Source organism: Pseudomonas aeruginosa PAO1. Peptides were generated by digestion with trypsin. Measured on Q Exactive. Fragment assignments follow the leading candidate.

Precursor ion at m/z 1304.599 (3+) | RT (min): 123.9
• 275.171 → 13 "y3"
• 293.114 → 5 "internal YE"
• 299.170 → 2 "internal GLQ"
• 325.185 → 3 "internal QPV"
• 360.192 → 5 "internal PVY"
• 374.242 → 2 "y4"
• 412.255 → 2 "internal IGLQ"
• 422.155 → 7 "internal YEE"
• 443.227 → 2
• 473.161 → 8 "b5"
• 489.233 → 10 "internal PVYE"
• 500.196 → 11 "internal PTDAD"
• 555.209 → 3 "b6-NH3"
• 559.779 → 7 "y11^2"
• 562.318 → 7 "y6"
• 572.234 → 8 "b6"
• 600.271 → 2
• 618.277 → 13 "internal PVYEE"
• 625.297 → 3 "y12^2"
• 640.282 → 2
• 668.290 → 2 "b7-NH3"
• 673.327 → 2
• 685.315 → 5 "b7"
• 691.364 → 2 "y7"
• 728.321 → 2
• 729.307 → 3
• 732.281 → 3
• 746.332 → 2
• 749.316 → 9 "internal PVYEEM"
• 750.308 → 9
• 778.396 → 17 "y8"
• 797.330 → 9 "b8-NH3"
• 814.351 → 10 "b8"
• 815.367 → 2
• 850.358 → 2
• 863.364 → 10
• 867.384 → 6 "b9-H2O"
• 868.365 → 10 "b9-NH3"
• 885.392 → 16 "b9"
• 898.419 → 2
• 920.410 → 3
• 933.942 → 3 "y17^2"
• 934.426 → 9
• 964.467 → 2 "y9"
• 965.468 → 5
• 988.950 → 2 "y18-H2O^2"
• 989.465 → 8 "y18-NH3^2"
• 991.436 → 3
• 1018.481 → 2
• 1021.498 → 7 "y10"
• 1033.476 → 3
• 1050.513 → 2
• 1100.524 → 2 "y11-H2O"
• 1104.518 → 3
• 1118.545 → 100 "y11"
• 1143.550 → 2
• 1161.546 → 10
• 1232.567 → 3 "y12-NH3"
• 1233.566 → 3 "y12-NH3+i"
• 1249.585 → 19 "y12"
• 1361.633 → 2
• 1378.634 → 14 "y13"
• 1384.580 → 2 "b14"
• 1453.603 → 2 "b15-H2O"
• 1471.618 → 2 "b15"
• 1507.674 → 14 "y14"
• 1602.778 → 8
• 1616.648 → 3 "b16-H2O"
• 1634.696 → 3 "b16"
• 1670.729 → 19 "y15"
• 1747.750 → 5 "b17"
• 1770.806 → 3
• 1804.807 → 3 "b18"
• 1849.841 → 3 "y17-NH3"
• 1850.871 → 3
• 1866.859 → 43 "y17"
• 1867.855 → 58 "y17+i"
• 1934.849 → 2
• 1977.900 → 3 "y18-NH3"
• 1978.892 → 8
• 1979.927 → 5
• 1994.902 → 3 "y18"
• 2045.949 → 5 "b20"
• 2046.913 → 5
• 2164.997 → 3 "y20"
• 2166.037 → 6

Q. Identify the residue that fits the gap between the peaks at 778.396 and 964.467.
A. Gap: 186.071 | Match: tryptophan (W) | Residue mass: 186.079

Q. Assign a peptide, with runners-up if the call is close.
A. NADGDVLEAPTDADSYIGLQPVYEEMPGWSESTVGAK
Estimated probability: 0.99
Alternative assignments: none close